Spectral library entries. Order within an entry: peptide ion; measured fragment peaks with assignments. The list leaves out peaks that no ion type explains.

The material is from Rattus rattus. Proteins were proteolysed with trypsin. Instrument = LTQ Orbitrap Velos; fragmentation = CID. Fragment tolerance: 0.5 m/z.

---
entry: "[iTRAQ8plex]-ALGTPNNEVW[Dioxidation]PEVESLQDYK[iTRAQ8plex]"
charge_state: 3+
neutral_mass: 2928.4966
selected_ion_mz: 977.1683
peak_mz: [376.3, 451.4, 614.4, 647.4, 729.5, 730.5, 756.7, 839.6, 840.5, 856.7, 857.6, 865.7, 872.8, 1057.7, 1058.6, 1101.6, 1158.8, 1186.7, 1187.7, 1200.7, 1201.7, 1418.7, 1419.7, 1511.8, 1512.8]
intensity: [10, 24, 27, 21, 36, 11, 33, 10, 19, 10, 63, 13, 10, 33, 15, 16, 11, 21, 12, 50, 25, 100, 57, 20, 12]
ion: ["b(1)", "y(1)", "y(2)", "b(4)", "y(3)", "y(3) iso1", "y(10)^2+", "y(4)-H2O", "b(6)-H2O or y(4)-NH3", "y(11)-H2O^2+", "y(4)", "y(11)^2+", "b(13)^2+", "y(6)", "y(6) iso1", "b(8)", "b(18)^2+", "y(7)", "y(7) iso1", "b(9)", "b(9) iso1", "b(10)", "b(10) iso1", "y(10)", "y(10) iso1"]
Estimated probability: 90%

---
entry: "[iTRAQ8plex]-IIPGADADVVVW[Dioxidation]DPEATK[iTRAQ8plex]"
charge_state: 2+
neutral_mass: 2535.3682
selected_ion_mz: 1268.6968
peak_mz: [418.3, 419.4, 451.4, 531.3, 532.4, 552.2, 849.5, 964.5, 1057.7, 1058.8, 1156.6, 1237.8, 1380.6, 1573.0, 1665.9, 1687.9, 1689.0, 1781.0, 1782.0, 1914.2]
intensity: [49, 5, 74, 35, 10, 14, 100, 9, 28, 9, 11, 5, 8, 12, 26, 43, 40, 7, 7, 12]
ion: ["b(1)", "b(1) iso1", "y(1)", "b(2)", "b(2) iso1", "y(2)", "y(5)", "y(6)", "b(8)", "b(8) iso1", "b(9)", "b(10)-H2O", "y(9)", "b(12)", "y(12)", "b(13)", "b(13) iso1", "y(13)", "y(13) iso1", "b(15)"]
Estimated probability: 90%

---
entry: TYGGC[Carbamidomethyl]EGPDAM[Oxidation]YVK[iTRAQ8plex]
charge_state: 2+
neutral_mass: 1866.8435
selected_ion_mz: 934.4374
peak_mz: [305.3, 451.4, 452.4, 550.4, 650.3, 707.3, 713.5, 714.5, 860.6, 861.6, 990.4, 1143.7, 1144.7, 1155.5, 1200.7, 1201.7, 1311.7, 1329.8, 1330.8, 1399.6, 1417.6, 1418.7]
intensity: [8, 100, 10, 26, 23, 20, 51, 16, 46, 13, 8, 78, 34, 9, 96, 39, 13, 21, 11, 13, 18, 16]
ion: ["b(3)-NH3", "y(1)", "y(1) iso1", "y(2)", "b(6)-H2O", "b(7)-H2O", "y(3)", "y(3) iso1", "y(4)", "y(4) iso1", "b(10)-H2O", "y(7)", "y(7) iso1", "b(11)", "y(8)", "y(8) iso1", "y(9)-H2O", "y(9)", "y(9) iso1", "b(13)-H2O", "b(13)", "b(13) iso1"]
Estimated probability: 90%

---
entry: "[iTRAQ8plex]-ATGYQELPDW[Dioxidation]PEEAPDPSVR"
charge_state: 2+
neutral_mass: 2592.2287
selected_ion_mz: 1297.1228
peak_mz: [376.4, 440.3, 458.3, 477.3, 669.5, 697.5, 741.4, 825.6, 826.7, 870.6, 954.6, 955.6, 1039.7, 1067.6, 1068.6, 1096.7, 1097.7, 1314.9, 1497.9, 1526.8, 1527.8, 1639.9, 1640.9, 1853.0, 1853.9, 1924.0, 1925.1]
intensity: [8, 4, 100, 5, 3, 7, 5, 9, 3, 5, 25, 16, 3, 35, 16, 11, 7, 5, 5, 45, 36, 7, 5, 8, 10, 11, 8]
ion: ["b(1)", "y(4)-H2O", "y(4)", "b(2)", "a(4)", "b(4)", "y(7)", "b(5)", "b(5) iso1", "y(8)", "b(6)", "b(6) iso1", "a(7)", "b(7)", "b(7) iso1", "y(10)", "y(10) iso1", "y(11)", "b(10)", "y(13)", "y(13) iso1", "y(14)", "y(14) iso1", "b(13)", "b(13) iso1", "b(14)", "b(14) iso1"]
Estimated probability: 90%